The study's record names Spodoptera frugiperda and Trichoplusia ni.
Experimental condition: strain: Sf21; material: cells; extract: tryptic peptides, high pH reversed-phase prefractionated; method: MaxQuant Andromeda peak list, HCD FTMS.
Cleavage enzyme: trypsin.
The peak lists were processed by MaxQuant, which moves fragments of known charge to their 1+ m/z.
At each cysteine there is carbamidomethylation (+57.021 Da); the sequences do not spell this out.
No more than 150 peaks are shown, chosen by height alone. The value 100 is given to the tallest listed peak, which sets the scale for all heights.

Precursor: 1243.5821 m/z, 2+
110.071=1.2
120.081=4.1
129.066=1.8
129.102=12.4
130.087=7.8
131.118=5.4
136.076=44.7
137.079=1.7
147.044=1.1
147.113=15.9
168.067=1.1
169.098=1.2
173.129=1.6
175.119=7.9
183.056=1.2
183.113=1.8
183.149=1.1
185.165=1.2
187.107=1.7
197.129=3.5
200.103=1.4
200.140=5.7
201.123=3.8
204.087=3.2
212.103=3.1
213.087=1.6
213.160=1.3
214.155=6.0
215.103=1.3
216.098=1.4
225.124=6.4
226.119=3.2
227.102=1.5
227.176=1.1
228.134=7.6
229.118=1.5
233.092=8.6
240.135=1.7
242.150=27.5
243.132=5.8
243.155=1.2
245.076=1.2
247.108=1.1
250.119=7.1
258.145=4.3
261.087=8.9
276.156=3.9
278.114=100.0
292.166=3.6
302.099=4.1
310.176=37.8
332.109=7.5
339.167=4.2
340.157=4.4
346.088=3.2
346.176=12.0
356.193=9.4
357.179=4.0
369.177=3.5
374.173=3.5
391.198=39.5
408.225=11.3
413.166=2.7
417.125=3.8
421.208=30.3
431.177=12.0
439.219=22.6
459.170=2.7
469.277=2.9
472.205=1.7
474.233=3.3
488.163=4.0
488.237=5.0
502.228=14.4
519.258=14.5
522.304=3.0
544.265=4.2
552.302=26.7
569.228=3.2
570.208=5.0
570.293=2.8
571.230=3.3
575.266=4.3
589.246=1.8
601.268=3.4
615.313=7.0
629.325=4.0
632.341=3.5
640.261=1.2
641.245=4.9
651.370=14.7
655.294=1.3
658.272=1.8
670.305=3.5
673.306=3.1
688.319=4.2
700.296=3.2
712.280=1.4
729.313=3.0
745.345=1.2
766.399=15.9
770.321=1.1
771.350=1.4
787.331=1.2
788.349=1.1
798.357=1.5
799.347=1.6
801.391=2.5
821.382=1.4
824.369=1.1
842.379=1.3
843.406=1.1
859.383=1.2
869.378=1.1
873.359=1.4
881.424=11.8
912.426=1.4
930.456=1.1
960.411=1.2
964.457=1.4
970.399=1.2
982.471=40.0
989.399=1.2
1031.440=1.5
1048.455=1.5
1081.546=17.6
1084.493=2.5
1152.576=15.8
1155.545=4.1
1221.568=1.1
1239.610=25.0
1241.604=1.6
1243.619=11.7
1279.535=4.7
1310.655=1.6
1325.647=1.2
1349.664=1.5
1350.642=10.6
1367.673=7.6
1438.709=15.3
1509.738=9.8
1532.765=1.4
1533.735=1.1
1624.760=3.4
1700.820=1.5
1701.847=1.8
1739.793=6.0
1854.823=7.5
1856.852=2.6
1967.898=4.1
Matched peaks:
y1 147.113
y2 310.176
y3 439.219
y4 552.302
y5 651.370
y6 766.399
y7 881.424
y8 982.471
y9 1081.546
y10 1152.576
y11 1239.610
y12 1367.673
y13 1438.709
y14 1509.738
y15 1624.760
y16 1739.793
y17 1854.823
y18 1967.898
b2 278.114
b3 391.198
b4 519.258
b5 632.341
b9 1048.455
y1-18 129.102
y1-17 130.087
y2-18 292.166
y3-18 421.208
y8-18 964.457
y12-18 1349.664
y12-17 1350.642
b2-17 261.087
b3-17 374.173
b4-17 502.228
b5-17 615.313
b9-17 1031.440
a2 250.119
internal-VT-28 173.129
internal-VT-18 183.113
internal-VI-28 185.165
internal-DV-28 187.107
internal-AQ 200.103
internal-NL-28 200.140
internal-VT 201.123
internal-VI 213.160
internal-LQ-28 214.155
internal-DV 215.103
internal-QS 216.098
internal-IE-18 225.124
internal-NL 228.134
internal-LD 229.118
internal-SAV-18 240.135
internal-LQ 242.150
internal-IE 243.132
internal-SAV 258.145
internal-DDA 302.099
internal-TDD 332.109
internal-DDD 346.088
internal-NLQ 356.193
internal-QLD 357.179
internal-DDDA 417.125
internal-VTDD 431.177
internal-LDDD 459.170
internal-NLQL 469.277
internal-QLDD 472.205
Y immonium 136.076
Y immonium iso1 137.079
internal-LQ iso1 243.155
ID: YNLQLDDDAAQSAVTDDVIEYK (very strong)
PTMs: none; Theoretical neutral mass: 2485.1496 Da; Bond coverage: 20 of 21; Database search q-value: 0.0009; Protein: Phosphotriesterase-related protein (LOC118272586, A0A9R0D960); Location: 67-88; Protein's organism: Spodoptera frugiperda; Order not shown by the fragments: Y1-N2